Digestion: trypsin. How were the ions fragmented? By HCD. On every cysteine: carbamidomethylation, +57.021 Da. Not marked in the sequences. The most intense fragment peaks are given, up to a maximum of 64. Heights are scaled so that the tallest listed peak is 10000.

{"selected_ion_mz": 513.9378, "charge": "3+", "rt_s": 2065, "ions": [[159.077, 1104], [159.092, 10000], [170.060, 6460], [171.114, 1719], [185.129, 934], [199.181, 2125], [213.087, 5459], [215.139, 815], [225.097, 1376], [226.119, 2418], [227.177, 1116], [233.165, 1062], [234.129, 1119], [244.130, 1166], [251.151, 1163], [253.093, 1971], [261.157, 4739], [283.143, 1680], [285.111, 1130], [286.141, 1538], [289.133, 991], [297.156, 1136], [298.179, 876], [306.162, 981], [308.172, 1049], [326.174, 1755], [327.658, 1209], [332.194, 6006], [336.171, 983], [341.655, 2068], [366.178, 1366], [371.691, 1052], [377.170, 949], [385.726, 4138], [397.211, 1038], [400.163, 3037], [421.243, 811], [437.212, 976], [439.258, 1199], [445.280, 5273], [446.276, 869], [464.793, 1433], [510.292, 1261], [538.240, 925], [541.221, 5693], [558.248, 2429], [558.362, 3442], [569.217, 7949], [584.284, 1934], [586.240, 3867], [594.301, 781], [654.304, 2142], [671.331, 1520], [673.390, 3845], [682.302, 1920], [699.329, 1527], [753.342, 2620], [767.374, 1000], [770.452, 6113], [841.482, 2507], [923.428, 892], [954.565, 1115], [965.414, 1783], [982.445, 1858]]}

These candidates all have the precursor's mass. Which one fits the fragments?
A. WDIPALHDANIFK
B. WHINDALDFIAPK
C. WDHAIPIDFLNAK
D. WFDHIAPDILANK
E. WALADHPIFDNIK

Answer: D

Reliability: 0.99
Assignments: 159.092 (immonium W); 244.130 (y2-NH3); 261.157 (y2); 306.162 (a2); 326.174 (int. PDI); 332.194 (y3); 366.178 (int. DHI); 385.726 (y7++); 397.211 (int. IAPD); 400.163 (int. FDH); 421.243 (y8++); 437.212 (int. DHIA); 439.258 (int. PDIL); 445.280 (y4); 510.292 (int. PDILA); 558.248 (a4); 558.362 (y5); 586.240 (b4); 671.331 (a5); 673.390 (y6); 699.329 (b5); 841.482 (y8); 954.565 (y9); 982.445 (b8)